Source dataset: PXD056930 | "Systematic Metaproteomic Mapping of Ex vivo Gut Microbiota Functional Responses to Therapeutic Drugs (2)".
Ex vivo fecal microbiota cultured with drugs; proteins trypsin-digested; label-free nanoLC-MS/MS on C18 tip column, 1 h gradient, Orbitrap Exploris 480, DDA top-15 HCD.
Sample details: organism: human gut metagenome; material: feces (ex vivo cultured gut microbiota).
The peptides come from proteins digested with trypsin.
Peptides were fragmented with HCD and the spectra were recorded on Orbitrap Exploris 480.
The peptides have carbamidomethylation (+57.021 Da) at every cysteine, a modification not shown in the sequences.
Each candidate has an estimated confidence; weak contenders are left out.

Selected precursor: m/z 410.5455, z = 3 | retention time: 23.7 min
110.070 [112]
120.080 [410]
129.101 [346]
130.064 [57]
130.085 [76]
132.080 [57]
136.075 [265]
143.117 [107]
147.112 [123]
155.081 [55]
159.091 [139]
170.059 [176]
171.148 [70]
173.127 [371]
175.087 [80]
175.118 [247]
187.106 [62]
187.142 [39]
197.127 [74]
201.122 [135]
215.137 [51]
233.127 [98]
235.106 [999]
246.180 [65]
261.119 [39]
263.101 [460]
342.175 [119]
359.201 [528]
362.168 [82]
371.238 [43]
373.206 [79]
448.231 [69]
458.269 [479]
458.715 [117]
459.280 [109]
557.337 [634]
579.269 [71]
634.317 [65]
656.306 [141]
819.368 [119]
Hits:
* SLLPYTDRHQ (0.65)
Precursor neutral mass: 1228.615 Da
Fragment ions: imm(H) = 110.070 | imm(Y) = 136.075 | a2 = 173.127 | b2 = 201.122 | y7++ = 458.715 | y5 = 656.306 | y6 = 819.368